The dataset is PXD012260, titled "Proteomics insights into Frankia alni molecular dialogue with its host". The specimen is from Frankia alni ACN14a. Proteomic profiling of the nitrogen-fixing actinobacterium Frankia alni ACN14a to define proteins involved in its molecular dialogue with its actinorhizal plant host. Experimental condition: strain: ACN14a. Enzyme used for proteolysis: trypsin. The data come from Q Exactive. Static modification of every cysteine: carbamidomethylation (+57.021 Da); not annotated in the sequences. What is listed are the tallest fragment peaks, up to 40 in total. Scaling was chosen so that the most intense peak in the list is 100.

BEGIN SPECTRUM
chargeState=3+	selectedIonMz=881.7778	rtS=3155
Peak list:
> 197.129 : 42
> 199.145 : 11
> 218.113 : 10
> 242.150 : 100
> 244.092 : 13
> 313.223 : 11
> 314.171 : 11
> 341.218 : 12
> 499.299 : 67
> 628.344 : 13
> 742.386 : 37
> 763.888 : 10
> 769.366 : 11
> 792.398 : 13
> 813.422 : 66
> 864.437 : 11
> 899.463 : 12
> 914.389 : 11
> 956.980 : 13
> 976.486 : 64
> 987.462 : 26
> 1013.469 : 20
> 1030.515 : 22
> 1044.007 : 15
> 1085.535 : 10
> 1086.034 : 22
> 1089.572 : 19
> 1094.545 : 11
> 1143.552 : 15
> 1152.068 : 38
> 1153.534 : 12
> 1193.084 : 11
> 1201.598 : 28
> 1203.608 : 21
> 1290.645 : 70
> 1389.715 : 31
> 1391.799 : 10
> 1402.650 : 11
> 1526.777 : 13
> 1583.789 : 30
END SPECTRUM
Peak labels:
- y4, 499.299
- y5 +E, 628.344
- y6 +N, 742.386
- y7 +A, 813.422
- y8 +Y, 976.486
- y9 +L, 1089.572
- y10 +N, 1203.608
- y11 +S, 1290.645
- y12 +V, 1389.715
- y13 +H, 1526.777
- y13^2, 763.888
- y14 +G, 1583.789
- y14^2, 792.398
- y16^2 +TL, 899.463
- y17^2 +D, 956.980
- y18^2 +F, 1030.515
- y19^2 +Q, 1094.545
- y20^2 +D, 1152.068
- y21^2 +V, 1201.598
- b3 +AAV, 242.150
- b4 +V, 341.218
- y19-H2O^2, 1085.535
- y19-NH3^2, 1086.034
- y20-NH3^2, 1143.552
- y21-NH3^2, 1193.084
- b15-NH3^2, 769.366
- a4, 313.223
- internal-VV, 199.145
- internal-DQ, 244.092
- internal-VVD, 314.171
Match: AAVVDQFDTLGHVSNLYANEPQVR [99%]
PTMs: none
Chemical formula: C116H179N33O38
Precursor mass error: +1.0 ppm
Intensity explained: 83%
Cleavages seen: 17 of 23
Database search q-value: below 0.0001
Source protein: Acetylornithine aminotransferase (argD, Q0RFA9)
Residues: 61-84
Taxon: Frankia alni
Order not fixed by the main ion series: A1-V3, T9-L10, P21-R24